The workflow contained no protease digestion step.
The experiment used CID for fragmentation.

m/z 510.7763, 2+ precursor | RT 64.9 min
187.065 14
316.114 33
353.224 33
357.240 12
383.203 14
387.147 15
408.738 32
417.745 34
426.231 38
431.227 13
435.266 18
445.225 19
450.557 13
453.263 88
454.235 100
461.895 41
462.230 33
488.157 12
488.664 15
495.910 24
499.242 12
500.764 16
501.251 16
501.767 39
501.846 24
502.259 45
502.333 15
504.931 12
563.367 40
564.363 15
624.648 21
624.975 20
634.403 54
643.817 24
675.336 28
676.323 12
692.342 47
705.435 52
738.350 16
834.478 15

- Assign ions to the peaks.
  435.266 is y3, 563.367 is y4, 634.403 is y5, 705.435 is y6, 353.224 is y6²⁺, 834.478 is y7, 417.745 is y7²⁺, 453.263 is y8²⁺, 316.114 is b3, 387.147 is b4, 445.225 is b8²⁺, 408.738 is y7-H2O²⁺, 501.767 is prec-H2O²⁺, 502.259 is prec-NH3²⁺

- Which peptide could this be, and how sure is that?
  DAEAAKRFI
P(correct): 99%

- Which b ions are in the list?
  b3, b4 and b8.

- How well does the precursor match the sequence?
  The m/z should be 510.7773 in theory, so the error is -1.9 ppm.

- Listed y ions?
  y3, y4, y5, y6, y7 and y8.

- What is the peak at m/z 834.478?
  Peak at m/z 834.478, assigned y7: the last 7 residues (EAAKRFI), charge 1+.